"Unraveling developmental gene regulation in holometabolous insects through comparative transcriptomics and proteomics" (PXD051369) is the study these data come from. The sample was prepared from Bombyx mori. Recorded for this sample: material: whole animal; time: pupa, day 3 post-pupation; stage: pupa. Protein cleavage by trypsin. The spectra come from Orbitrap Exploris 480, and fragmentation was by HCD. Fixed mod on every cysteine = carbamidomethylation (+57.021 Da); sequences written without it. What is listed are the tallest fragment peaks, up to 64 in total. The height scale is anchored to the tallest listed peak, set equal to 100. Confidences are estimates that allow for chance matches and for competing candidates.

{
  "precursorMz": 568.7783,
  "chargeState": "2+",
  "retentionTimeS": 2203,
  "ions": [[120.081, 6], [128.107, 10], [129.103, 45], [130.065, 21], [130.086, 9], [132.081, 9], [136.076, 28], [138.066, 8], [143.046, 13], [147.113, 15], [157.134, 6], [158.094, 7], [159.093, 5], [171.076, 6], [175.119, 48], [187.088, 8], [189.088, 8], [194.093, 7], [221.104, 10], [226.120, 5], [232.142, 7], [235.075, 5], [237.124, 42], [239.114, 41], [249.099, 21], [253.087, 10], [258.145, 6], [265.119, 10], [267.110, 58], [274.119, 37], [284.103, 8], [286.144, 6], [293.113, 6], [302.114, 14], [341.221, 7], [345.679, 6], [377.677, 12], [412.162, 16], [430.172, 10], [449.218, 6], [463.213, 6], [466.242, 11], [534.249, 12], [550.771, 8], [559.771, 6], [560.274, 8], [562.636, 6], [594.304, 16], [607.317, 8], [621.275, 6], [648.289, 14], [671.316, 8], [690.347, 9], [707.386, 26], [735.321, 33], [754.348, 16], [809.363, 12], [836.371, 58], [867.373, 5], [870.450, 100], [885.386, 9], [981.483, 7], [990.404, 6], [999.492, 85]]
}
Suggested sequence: HEYLQYQR
P(correct): 0.99
Mods: none; Theoretical neutral mass: 1135.5411 Da; Mass error: +0.9 ppm; Matched intensity: 49%; Bond coverage: 6 of 7; Precursor neutral mass: 1135.542 Da
Peak assignments:
imm Y	136.076
y1-17	158.094
y1	175.119
a2	239.114
b2-18	249.099
int EY-28	265.119
b2	267.110
int EY	293.113
y5-17(2+)	345.679
b3-18	412.162
b3	430.172
y3-17	449.218
y3	466.242
prec-18(2+)	559.771
prec-18(2+)+i	560.274
y4	594.304
b5	671.316
y5	707.386
y6	870.450
y7-18	981.483
y7	999.492